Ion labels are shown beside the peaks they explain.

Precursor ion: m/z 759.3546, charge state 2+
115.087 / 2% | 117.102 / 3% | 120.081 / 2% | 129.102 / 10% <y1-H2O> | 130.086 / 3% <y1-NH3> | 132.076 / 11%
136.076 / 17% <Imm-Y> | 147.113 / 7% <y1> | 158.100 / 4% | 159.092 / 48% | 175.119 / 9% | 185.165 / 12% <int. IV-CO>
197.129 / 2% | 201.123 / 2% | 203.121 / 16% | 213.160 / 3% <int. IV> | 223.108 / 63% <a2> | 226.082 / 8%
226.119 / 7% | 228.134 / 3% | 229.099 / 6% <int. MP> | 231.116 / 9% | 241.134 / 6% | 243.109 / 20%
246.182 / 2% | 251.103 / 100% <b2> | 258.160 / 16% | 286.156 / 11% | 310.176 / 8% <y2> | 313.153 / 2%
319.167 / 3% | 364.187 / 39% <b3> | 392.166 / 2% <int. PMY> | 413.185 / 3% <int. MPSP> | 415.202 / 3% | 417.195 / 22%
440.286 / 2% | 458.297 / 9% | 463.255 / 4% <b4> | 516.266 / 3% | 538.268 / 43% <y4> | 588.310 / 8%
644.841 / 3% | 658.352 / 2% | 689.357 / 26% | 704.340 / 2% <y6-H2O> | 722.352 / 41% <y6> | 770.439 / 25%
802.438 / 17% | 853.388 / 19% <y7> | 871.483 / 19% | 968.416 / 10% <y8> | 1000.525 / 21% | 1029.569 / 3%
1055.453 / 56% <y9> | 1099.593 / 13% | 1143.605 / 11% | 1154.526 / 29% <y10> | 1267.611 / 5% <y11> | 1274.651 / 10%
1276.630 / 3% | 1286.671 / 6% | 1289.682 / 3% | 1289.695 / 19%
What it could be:
* SYIVSDMPSPMYK: very strong
Modifications: none
Molecular formula: C68H104N14O21S2
Calculated mass: 1516.6942 Da
Intensity explained: 54%
Backbone bonds with an ion: 9 of 12
Neutral mass: 1516.695 Da
Order not fixed by the main ion series: S1-Y2, P8-S9, P10-M11

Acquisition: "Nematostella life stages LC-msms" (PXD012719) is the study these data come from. The sample analysed here came from Nematostella vectensis. Proteins were subjected to digestion with trypsin. Which instrument? Q Exactive. Where isotope peaks gave a fragment's charge, it was converted to its singly charged m/z.